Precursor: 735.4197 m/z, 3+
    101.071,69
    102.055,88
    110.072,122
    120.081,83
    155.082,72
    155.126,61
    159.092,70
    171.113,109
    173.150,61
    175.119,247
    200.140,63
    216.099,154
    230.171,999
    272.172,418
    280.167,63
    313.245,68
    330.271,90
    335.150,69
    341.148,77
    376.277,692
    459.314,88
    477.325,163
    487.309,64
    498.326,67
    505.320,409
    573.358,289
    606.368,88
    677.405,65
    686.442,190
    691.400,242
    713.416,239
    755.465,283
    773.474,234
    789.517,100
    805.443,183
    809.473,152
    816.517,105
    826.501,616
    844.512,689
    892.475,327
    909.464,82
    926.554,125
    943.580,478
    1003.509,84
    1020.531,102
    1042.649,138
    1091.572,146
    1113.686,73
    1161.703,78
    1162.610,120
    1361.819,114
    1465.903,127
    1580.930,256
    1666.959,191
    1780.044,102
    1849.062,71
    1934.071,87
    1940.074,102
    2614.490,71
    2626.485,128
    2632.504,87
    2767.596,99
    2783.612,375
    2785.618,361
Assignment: K[+229.1629]TNLSAVVAAQSNWEK[+229.1629] - near certain, 98%
Elemental formula: C92[13C]8H164N24[15N]2O29; Theoretical neutral mass: 2203.2367 Da; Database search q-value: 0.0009; Neutral mass: 2203.237 Da; Residues the ladder does not order: K1-T2
Ions assigned: 101.071 -> immonium Q, 102.055 -> immonium E, 159.092 -> immonium W, 171.113 -> int AV, 216.099 -> int TN, 230.171 -> cleaved tag, 330.271 -> a1, 376.277 -> y1, 459.314 -> b2, 487.309 -> y2-H2O, 505.320 -> y2, 573.358 -> b3, 686.442 -> b4, 691.400 -> y3, 755.465 -> b5-H2O, 773.474 -> b5, 805.443 -> y4, 816.517 -> a6, 826.501 -> b6-H2O, 844.512 -> b6, 892.475 -> y5, 926.554 -> b7-NH3, 943.580 -> b7, 1003.509 -> y6-NH3, 1020.531 -> y6, 1042.649 -> b8, 1091.572 -> y7, 1113.686 -> b9, 1162.610 -> y8

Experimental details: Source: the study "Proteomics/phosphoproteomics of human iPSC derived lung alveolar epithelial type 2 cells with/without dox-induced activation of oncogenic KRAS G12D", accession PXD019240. Organism(s): Homo sapiens. Sample conditions: strain: iPSC line with NKX2-1 GFP and SFTPC tdTomato reporters; material: iPSC-derived alveolar epithelial type 2 cells; genotype: doxycycline-inducible KRAS G12D in AAVS1; extract: whole proteome; tmt mix: doxycycline vs vehicle. Digestion protease: trypsin. The mass spectrometer used for acquisition was Q Exactive HF-X. Charge deconvolution was applied to those fragments whose charge was readable.